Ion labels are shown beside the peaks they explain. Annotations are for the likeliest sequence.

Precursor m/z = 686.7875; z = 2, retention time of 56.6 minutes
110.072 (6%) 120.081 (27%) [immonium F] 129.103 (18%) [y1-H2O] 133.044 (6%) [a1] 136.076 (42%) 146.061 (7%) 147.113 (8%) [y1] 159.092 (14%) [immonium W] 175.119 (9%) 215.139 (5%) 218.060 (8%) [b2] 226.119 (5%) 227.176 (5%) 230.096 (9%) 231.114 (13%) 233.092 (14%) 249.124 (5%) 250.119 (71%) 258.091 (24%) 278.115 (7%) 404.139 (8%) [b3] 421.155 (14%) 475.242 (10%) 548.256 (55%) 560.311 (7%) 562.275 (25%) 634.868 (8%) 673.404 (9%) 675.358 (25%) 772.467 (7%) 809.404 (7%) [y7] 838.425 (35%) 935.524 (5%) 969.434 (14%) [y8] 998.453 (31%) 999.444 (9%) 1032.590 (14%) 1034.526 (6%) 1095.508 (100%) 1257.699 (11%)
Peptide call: C(cam)GWC(cam)TDEGFLK (strong, 90%)
Calculated monoisotopic mass: 1371.5588 Da; Precursor error: +1.2 ppm; Protein match: Integrin beta (itgb1b, Q3YAA0); Organism: Danio rerio; Measured neutral mass: 1371.560 Da; Residues whose order the peaks leave open: C1-G2, T5-L10

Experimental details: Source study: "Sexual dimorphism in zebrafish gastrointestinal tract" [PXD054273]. The sample derives from Danio rerio. Experimental condition: material: gastrointestinal tract. Proteolytic enzyme: trypsin. Fragmentation was carried out by HCD, with Q Exactive HF as the instrument.